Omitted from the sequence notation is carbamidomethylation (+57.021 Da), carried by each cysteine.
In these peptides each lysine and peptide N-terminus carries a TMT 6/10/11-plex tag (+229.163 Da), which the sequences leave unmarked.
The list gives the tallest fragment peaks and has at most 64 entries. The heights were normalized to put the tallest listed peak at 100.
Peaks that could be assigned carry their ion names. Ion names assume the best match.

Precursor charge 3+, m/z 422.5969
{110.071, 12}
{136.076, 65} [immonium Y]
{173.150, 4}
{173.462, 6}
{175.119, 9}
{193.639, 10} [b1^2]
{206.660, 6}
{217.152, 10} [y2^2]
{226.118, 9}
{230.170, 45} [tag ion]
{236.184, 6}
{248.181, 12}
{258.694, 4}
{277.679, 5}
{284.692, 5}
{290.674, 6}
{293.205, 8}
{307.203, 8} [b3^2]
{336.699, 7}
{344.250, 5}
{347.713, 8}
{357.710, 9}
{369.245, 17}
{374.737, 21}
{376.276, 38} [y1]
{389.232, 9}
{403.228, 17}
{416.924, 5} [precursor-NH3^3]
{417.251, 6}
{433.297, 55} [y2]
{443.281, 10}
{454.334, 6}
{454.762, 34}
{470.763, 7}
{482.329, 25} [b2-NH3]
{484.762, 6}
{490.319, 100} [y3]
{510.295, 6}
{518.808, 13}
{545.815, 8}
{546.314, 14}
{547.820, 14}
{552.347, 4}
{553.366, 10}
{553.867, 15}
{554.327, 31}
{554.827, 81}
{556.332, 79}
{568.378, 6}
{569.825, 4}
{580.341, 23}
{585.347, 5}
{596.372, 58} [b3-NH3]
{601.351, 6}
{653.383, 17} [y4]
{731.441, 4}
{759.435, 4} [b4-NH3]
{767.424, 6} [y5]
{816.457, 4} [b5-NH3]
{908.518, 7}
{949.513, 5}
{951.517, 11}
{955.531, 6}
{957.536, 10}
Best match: RLNYGGK
Assignment confidence: 0.99
Mods: only the fixed ones; Chemical formula: C51[13C]8H98N14[15N]2O14; Calculated monoisotopic mass: 1264.7658 Da; Precursor error: +2.5 ppm; Explained intensity: 42%; Bond coverage: 6 of 6; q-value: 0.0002; Protein: Semenogelin-2 (SEMG2, Q02383); Protein positions: 477-483; Observed mass: 1264.769 Da

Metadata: The biological material was derived from Homo sapiens. Experimental condition: material: sperm from semen; clinical group: normal. Peptides were produced with trypsin as the protease. Run on Orbitrap Fusion, fragmented with HCD.